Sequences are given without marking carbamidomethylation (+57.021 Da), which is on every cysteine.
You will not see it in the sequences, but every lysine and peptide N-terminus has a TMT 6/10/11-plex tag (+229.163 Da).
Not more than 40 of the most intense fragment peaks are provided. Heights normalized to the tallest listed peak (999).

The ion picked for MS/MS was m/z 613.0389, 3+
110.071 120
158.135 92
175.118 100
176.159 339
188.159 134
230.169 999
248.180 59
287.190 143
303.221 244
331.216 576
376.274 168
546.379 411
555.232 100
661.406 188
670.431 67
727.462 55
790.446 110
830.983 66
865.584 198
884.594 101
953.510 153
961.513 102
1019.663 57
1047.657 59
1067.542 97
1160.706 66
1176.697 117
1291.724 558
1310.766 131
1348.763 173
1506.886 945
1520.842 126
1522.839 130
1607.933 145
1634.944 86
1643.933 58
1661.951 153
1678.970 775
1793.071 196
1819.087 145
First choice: TPVKYEDLGK
Assignment confidence: high, 99%
Formula: C76[13C]12H144N15[15N]3O23
Calculated mass: 1836.0965 Da
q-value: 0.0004
Protein: Voltage-dependent anion-selective channel protein 2 (NEMVEDRAFT_v1g194326, A7SWS9)
Location: 4-13
Ion assignments: [(376.274, "y(1)"), (546.379, "y(3)"), (661.406, "y(4)"), (790.446, "y(5)"), (953.510, "y(6)"), (1310.766, "y(7)"), (1506.886, "y(9)"), (331.216, "b(1)"), (884.594, "b(4)"), (1047.657, "b(5)"), (1176.697, "b(6)"), (1291.724, "b(7)"), (303.221, "a(1)"), (1019.663, "a(5)"), (961.513, "PVKYED internal"), (230.169, "tag ion")]

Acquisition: The sample originates from Nematostella vectensis. Experimental condition: material: decellularized mesoglea (extracellular matrix). Digestion was done with trypsin. The mass spectrometer used for acquisition was Q Exactive.